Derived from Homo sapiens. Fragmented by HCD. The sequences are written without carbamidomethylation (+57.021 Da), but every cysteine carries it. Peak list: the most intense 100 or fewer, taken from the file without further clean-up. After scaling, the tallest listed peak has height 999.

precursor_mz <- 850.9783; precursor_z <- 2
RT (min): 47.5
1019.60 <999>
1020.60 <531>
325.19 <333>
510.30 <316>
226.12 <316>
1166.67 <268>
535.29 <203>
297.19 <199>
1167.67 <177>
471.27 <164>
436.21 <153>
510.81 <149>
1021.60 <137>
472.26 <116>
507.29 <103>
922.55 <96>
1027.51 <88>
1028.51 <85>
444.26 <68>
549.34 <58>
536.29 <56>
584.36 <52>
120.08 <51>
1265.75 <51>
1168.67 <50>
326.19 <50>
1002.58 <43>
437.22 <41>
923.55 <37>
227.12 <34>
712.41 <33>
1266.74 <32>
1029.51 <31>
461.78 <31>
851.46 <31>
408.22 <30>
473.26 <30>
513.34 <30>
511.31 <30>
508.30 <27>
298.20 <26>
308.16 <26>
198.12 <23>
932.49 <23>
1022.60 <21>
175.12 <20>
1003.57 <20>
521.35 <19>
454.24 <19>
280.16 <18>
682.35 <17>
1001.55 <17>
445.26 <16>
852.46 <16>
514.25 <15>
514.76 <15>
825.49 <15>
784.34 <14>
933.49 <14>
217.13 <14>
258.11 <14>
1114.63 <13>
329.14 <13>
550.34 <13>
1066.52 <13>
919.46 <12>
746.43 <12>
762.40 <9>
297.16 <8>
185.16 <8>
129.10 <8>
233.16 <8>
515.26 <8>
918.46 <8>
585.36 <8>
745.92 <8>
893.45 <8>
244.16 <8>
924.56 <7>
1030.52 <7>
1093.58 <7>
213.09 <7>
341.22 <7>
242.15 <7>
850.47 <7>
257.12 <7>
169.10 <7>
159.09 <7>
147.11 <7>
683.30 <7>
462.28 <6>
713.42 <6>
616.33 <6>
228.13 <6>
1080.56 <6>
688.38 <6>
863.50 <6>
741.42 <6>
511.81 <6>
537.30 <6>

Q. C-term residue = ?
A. R (arginine).

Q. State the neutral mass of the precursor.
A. With 1.00728 as the proton mass, (m/z − 1.00728) × 2 = 1699.942 Da.

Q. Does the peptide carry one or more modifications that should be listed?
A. Yes, the peptide carries cyclisation to pyroglutamate on the N-terminus.

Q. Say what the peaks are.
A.
175.12  y1
471.27  y4
584.36  y5
712.41  y6
825.49  y7
922.55  y8
461.78  y8++
1019.60  y9
510.30  y9++
1166.67  y10
1265.75  y11
745.92  y13++
308.16  b3
436.21  b4
535.29  b5
682.35  b6
454.24  y4-NH3
1002.58  y9-NH3
280.16  a3
408.22  a4
507.29  a5
198.12  internal-PQ-CO
226.12  internal-PQ
228.13  internal-QV
242.15  internal-LQ
325.19  internal-VPQ
472.26  internal-PQVF
549.34  internal-PPLQI
120.08  imm F
227.12  internal-PQ M+1
326.19  internal-VPQ M+1
437.22  b4 M+1
462.28  y8++ M+1
473.26  internal-PQVF M+1
508.30  a5 M+1
510.81  y9++ M+1
511.31  y9++ M+2
511.81  y9++ M+3
536.29  b5 M+1
537.30  b5 M+2
550.34  internal-PPLQI M+1
585.36  y5 M+1
713.42  y6 M+1
923.55  y8 M+1
924.56  y8 M+2
1003.57  y9-NH3 M+1
1020.60  y9 M+1
1021.60  y9 M+2
1022.60  y9 M+3
1167.67  y10 M+1
1168.67  y10 M+2

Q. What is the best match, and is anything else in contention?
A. (pyro)-QVPQVFPPLQIPQAR
Assignment confidence: firm

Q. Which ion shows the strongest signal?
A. Assignment for m/z 1019.60: y9, i.e. the last 9 residues (PPLQIPQAR), charge 1+.

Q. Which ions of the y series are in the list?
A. y1, y4, y5, y6, y7, y8, y9, y10, y11 and y13.